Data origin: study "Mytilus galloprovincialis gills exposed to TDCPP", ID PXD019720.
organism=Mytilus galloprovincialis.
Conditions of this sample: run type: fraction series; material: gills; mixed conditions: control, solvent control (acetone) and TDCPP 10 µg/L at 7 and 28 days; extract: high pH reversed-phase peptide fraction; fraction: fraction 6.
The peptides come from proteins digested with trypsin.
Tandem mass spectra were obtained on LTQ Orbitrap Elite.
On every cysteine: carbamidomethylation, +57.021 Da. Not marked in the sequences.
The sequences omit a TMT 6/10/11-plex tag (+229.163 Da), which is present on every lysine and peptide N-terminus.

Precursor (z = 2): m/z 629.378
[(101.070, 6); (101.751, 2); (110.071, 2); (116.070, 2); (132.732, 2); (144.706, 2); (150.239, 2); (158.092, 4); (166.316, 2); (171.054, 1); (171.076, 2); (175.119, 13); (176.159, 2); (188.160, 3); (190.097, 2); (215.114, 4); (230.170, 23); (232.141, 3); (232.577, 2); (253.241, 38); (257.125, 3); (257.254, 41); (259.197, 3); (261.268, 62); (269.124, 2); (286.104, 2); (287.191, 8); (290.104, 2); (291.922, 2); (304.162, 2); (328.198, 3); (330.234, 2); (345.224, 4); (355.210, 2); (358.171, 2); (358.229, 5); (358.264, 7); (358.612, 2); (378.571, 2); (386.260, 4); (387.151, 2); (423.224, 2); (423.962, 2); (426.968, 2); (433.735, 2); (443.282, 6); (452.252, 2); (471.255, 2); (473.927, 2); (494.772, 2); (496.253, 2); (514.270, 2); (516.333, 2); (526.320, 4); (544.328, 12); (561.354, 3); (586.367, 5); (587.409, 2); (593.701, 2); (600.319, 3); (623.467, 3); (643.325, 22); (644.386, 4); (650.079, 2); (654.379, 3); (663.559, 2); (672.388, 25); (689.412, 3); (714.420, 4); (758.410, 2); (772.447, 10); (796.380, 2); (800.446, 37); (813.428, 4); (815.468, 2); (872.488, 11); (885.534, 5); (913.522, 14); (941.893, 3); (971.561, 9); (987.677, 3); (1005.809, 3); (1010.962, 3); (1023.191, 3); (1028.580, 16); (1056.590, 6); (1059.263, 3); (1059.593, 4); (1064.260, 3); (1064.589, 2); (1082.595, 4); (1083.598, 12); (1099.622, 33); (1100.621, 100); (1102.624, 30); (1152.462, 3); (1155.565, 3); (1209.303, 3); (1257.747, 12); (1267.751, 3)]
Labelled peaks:
y1 175.119
y2 232.141
y3 345.224
y5 586.367
y6 714.420
y7 815.468
y8 872.488
y9 971.561
b1 287.191
b2 386.260
b3 443.282
b4 544.328
b5 672.388
b6 800.446
b7 913.522
y1-NH3 158.092
y2-NH3 215.114
y3-NH3 328.198
b4-H2O 526.320
b5-H2O 654.379
a1 259.197
a2 358.264
a4 516.333
a6 772.447
a7 885.534
p 1257.747
TQQ internal 358.171
TQQI internal 471.255
Imm-Q 101.070
tag ion 230.170
Top hit: GVGTQQIIGR
Probability correct: 99%
Mods: only the fixed ones
Formula: C51[13C]4H97N16[15N]O16
Calculated monoisotopic mass: 1256.7404 Da
Intensity explained: 33%
Bond coverage: 9 of 9
Neutral mass: 1256.741 Da
Residues the ladder does not order: none